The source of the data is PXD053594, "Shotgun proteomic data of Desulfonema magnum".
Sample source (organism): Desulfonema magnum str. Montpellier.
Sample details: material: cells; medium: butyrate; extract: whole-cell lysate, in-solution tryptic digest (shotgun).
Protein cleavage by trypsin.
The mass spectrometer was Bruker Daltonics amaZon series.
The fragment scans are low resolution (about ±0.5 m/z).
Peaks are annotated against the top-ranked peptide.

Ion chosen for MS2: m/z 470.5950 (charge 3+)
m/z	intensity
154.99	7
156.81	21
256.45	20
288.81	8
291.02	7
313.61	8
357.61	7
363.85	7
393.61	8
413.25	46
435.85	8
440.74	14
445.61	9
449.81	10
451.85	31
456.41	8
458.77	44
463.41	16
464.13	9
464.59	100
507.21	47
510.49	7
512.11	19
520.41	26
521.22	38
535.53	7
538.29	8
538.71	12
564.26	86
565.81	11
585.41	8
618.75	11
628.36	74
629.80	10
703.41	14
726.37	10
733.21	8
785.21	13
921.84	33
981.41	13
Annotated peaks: 154.99 b2 | 363.85 y6^2 | 393.61 b9^2 | 413.25 y3 or y7^2 | 440.74 b10-H2O^2 | 449.81 b10^2 | 451.85 y13^3 | 464.13 y8^2 | 464.59 parent-H2O^3 | 507.21 y9^2 | 512.11 y4 | 564.26 y10^2 | 585.41 b7 | 618.75 b13^2 | 628.36 y12^2 | 726.37 y6 | 785.21 b9
Rank 1: GPGANSTVTIVHTR
Estimated confidence: 99%
Next best: none close
PTMs: none
Calculated mass: 1408.7423 Da
Share of listed intensity explained: 60%
Taxon: Desulfonema magnum